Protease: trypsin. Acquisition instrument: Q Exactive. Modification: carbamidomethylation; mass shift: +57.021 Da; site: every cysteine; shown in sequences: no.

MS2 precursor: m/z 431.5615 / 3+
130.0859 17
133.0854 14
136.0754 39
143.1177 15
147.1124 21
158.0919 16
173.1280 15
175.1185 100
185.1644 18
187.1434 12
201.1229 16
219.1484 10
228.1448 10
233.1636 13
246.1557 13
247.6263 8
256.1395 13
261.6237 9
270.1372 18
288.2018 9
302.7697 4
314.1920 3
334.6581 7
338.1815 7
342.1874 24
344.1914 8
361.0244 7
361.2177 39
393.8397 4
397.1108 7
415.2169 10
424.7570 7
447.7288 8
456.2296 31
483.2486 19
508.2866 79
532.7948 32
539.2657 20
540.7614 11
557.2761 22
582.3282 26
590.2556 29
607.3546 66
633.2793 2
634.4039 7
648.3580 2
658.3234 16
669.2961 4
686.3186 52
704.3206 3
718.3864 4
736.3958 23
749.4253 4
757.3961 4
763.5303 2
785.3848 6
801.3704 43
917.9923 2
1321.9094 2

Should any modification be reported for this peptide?
Nope.

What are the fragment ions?
y1-NH3 at 158.0919 | y1 at 175.1185 | b2 at 228.1448 | b5-H2O 2+ at 270.1372 | a3 at 314.1920 | b6-H2O 2+ at 334.6581 | b3 at 342.1874 | y3-NH3 at 344.1914 | y3 at 361.2177 | b4 at 456.2296 | y4 at 508.2866 | b5-H2O at 539.2657 | b5 at 557.2761 | y5 at 607.3546 | a6 at 658.3234 | b6-NH3 at 669.2961 | b6 at 686.3186 | y6-H2O at 718.3864 | y6 at 736.3958 | a7 at 757.3961 | b7 at 785.3848

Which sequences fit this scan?
#1 RANNTEVFSVR: 0.99

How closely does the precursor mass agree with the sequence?
Since the calculated m/z is 431.5617, the error works out to -0.5 ppm.

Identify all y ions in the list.
y1, y3, y4, y5 and y6.

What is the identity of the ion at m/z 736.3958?
The peak at m/z 736.3958 is assigned to y6, which represents the last 6 residues (EVFSVR), charge 1+.